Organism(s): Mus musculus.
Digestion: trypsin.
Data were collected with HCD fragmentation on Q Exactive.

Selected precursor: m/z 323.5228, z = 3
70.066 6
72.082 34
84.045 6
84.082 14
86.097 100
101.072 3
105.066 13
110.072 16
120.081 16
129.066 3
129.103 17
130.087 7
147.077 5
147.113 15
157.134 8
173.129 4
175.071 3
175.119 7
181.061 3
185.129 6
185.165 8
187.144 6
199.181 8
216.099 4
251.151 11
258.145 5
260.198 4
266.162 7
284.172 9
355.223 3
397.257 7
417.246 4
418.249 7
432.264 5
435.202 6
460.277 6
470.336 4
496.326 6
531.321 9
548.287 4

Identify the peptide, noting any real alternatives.
1. SQGSLVLHK - 99%

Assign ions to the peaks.
| m/z | ion |
|---|---|
| 147.113 | y1 |
| 284.172 | y2 |
| 397.257 | y3 |
| 496.326 | y4 |
| 216.099 | b2 |
| 129.103 | y1-H2O |
| 130.087 | y1-NH3 |
| 266.162 | y2-H2O |
| 432.264 | y8-H2O++ |
| 251.151 | LH internal |
| 258.145 | GSL internal |
| 72.082 | V immonium |
| 84.045 | Q-NH3 immonium |
| 84.082 | K-NH3 immonium |
| 86.097 | L/I immonium |
| 101.072 | Q immonium |
| 110.072 | H immonium |

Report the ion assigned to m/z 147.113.
Peak at m/z 147.113, assigned y1: the last residue (K), charge 1+.

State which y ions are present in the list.
y1, y2, y3 and y4.

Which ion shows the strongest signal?
At m/z 86.097 the ion is L/I immonium, which denotes the immonium ion of leucine or isoleucine.

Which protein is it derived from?
Ras-related protein Ral-B (Ralb, Q9JIW9), residues 8 to 16.